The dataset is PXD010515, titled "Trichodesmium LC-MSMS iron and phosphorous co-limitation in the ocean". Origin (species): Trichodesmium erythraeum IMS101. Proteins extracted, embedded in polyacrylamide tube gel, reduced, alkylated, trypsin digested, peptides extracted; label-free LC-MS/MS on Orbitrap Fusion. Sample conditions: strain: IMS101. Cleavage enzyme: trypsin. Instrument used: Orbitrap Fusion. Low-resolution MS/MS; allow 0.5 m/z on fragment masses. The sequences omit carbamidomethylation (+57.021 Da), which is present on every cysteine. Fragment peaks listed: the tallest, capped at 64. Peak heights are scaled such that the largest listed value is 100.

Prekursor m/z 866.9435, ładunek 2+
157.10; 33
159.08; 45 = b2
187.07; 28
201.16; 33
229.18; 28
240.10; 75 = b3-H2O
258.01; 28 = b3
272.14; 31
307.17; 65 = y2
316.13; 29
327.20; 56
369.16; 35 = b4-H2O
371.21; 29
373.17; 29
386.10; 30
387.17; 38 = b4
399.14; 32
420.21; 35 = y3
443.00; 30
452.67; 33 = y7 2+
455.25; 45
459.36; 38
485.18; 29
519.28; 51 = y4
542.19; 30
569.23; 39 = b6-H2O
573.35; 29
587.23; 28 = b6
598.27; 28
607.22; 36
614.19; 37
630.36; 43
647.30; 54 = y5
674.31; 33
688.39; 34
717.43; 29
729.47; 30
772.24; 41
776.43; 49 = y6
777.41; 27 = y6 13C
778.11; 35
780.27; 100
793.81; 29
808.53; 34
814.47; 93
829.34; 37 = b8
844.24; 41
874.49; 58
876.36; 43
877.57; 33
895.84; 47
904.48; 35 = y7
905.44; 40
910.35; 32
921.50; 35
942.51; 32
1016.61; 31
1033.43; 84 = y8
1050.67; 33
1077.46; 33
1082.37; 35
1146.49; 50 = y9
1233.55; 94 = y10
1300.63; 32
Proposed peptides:
1. ASVELSLEQEQVICK: 99%
Modified residues: only the fixed ones
Elemental formula: C73H125N19O27S
Calculated monoisotopic mass: 1731.8713 Da
Matched intensity: 35%
Source protein: Uncharacterized protein (Tery_0545, Q118S9)
Observed mass: 1731.872 Da
Specificity: one end was not made by the enzyme